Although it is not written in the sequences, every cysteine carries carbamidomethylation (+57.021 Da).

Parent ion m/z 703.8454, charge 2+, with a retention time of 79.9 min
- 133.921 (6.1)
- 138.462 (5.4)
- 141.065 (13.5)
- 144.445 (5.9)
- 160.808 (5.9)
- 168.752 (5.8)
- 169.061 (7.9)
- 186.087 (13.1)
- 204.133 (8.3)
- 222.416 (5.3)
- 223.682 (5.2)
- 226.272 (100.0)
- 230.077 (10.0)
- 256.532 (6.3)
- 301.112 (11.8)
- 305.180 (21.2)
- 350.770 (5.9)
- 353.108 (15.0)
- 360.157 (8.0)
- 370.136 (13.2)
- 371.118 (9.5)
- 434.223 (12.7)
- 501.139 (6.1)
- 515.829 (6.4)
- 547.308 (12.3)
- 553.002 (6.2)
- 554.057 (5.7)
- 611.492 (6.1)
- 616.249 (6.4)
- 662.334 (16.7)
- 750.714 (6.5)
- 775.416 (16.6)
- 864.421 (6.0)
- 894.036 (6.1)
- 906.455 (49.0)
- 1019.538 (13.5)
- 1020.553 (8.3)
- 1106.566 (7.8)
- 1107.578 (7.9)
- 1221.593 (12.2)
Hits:
1. ANDSIMLDIETGK (0.99)
Calculated monoisotopic mass: 1405.6759 Da; Intensity explained: 51%; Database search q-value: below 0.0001; Organism: Chlamydomonas reinhardtii; Measured neutral mass: 1405.676 Da; Order not shown by the fragments: A1-N2, G12-K13
Labelled peaks:
m/z 204.13: y2
m/z 305.18: y3
m/z 434.22: y4
m/z 547.31: y5
m/z 662.33: y6
m/z 775.42: y7
m/z 906.46: y8
m/z 1019.54: y9
m/z 1106.57: y10
m/z 1221.59: y11
m/z 186.09: b2
m/z 301.11: b3
m/z 169.06: b2-NH3
m/z 370.14: b4-H2O
m/z 371.12: b4-NH3
m/z 230.08: int. ND
m/z 360.16: int. MLD
m/z 1107.58: y10 iso1

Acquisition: Organisms in this study: Synechocystis sp. PCC 6803 and Chlamydomonas reinhardtii. The sample: extract: co-immunoprecipitation eluate, in-gel trypsin digest. Digestion protease: trypsin. How were the ions fragmented? By HCD.